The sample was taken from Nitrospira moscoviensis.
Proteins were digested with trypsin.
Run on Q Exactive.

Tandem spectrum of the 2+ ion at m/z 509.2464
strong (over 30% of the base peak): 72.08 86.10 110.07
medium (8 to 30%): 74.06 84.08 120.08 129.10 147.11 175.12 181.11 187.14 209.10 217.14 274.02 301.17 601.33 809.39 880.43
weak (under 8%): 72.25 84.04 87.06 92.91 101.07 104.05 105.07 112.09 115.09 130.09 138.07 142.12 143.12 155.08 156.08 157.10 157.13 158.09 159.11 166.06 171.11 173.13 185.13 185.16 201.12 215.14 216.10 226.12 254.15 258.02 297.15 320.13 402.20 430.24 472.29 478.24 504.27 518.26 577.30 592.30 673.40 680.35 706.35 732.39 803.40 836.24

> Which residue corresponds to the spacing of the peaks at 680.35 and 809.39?
Gap: 129.04 | Match: glutamate (E) | Residue mass: 129.04

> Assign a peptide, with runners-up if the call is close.
#1 HAEMNFLR (prob. 98%)

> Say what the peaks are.
imm(E-H2O) 84.04, imm(L/I) 86.10, imm(N) 87.06, imm(M) 104.05, imm(H) 110.07, imm(R-NH3) 112.09, imm(F) 120.08, y(1)-NH3 158.09, y(1) 175.12, a(2) 181.11, b(2) 209.10, b(3)-H2O 320.13, y(5) 680.35, y(6) 809.39, y(7) 880.43

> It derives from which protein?
Putative ABC-type transport system, ATPase component (NITMOv2_4056, A0A0K2GHL6), residues 370 to 377.

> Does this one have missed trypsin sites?
Zero missed sites.